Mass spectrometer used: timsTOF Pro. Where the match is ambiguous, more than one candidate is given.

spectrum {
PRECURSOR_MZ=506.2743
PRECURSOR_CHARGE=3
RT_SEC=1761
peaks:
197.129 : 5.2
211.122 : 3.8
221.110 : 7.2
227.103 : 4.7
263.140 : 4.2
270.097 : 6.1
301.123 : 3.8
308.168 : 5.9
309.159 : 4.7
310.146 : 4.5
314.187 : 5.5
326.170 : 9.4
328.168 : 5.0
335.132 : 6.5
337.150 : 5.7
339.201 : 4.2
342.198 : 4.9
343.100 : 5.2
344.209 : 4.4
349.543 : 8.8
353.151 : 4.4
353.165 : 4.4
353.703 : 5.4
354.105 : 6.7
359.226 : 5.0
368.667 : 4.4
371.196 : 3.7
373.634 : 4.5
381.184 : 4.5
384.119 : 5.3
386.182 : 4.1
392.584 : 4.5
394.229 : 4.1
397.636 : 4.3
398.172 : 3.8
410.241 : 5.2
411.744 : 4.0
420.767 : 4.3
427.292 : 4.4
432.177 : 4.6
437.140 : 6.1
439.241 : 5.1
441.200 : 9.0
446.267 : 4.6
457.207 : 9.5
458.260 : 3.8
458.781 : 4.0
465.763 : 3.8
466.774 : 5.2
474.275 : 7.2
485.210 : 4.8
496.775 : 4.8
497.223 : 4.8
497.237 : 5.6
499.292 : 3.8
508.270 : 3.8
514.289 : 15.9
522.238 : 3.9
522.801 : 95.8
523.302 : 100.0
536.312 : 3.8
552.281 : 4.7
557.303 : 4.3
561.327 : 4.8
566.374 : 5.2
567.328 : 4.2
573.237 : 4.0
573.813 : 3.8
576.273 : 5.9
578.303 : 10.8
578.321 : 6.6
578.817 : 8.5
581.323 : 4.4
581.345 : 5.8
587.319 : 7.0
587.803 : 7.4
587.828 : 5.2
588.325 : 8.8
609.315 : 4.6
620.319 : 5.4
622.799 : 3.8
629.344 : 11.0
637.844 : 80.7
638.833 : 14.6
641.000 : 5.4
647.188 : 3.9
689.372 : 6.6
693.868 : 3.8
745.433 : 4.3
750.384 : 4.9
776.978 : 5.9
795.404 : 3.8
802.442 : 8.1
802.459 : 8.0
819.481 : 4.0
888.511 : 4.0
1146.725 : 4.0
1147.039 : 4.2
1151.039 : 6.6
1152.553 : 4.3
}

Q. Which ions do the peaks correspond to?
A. y5++ = 353.703; y6 = 819.481; y6++ = 410.241; y7++ = 474.275; y8++ = 522.801; y9++ = 587.319; y10++ = 637.844; y5-NH3 = 689.372; y6-NH3 = 802.459; y7-NH3++ = 465.763; y8-NH3++ = 514.289; y9-H2O++ = 578.321; y9-NH3++ = 578.817; b3-H2O = 326.170; internal PQL = 339.201; y8++ iso1 = 523.302

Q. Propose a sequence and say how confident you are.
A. EITEPQLERVFR (prob. 99%)

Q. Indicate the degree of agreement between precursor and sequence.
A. The calculated value is m/z 506.2755, and the resulting error is -2.3 ppm.

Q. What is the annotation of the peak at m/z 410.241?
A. m/z 410.241 corresponds to y6++, i.e. the last 6 residues (LERVFR), charge 2+.

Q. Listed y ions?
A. y5, y6, y7, y8, y9 and y10.

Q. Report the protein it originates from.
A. NADPH-dependent aldehyde reductase 1, chloroplastic-like (LOC101505375, A0A1S2YP40, Cicer arietinum), residues 145 to 156.